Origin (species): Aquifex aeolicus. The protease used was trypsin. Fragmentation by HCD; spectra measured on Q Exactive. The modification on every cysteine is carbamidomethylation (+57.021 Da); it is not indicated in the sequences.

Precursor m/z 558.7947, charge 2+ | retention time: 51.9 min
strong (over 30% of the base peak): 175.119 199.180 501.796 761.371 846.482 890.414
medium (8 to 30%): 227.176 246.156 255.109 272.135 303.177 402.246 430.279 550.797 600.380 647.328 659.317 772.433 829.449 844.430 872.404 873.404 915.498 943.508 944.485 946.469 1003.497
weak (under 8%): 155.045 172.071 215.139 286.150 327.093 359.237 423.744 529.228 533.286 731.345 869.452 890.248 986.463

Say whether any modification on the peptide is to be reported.
Negative.

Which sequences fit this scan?
ILENNMVQR
Match confidence: firm, 99%

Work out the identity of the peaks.
175.119 = y1, 199.180 = a2, 227.176 = b2, 286.150 = y2-NH3, 303.177 = y2, 402.246 = y3, 533.286 = y4, 647.328 = y5, 761.371 = y6, 872.404 = y7-H2O, 890.414 = y7, 986.463 = y8-NH3, 1003.497 = y8

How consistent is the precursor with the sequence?
Taking 558.7951 as the calculated m/z, the error equals -0.8 ppm.

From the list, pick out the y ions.
y1, y2, y3, y4, y5, y6, y7 and y8.

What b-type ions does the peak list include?
b2.

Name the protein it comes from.
Fumarate reductase iron-sulfur subunit (frdB2, O66892), residues 207 to 215.